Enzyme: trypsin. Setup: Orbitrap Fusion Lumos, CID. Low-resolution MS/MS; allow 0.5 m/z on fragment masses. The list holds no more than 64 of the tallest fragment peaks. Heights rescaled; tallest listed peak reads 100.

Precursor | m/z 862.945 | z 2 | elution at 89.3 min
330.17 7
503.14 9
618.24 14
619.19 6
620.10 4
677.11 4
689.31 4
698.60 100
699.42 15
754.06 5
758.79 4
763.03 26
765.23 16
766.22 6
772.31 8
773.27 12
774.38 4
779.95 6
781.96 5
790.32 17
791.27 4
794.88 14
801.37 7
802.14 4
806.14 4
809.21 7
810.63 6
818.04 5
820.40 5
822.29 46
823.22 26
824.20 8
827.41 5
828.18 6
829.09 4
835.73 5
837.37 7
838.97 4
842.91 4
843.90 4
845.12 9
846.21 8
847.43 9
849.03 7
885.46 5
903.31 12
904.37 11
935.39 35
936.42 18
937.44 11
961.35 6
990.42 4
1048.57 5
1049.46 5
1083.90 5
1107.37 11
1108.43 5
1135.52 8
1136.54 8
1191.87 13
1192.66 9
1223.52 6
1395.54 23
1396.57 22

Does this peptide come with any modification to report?
The answer is no.

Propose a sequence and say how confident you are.
- SLEPYSIIGFDGSAIR 0.99

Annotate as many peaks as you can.
* 503.14 = y5
* 618.24 = y6
* 765.23 = y7
* 822.29 = y8
* 935.39 = y9
* 1048.57 = y10
* 1135.52 = y11
* 1395.54 = y13
* 698.60 = y13++
* 763.03 = y14++
* 330.17 = b3
* 677.11 = b6
* 790.32 = b7
* 903.31 = b8
* 1107.37 = b10
* 772.31 = b7-H2O
* 773.27 = b7-NH3
* 885.46 = b8-H2O
* 619.19 = y6 M+1
* 766.22 = y7 M+1
* 774.38 = b7-NH3 M+1
* 791.27 = b7 M+1
* 823.22 = y8 M+1
* 936.42 = y9 M+1
* 1049.46 = y10 M+1
* 1108.43 = b10 M+1
* 1396.57 = y13 M+1

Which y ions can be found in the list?
y5, y6, y7, y8, y9, y10, y11, y13 and y14.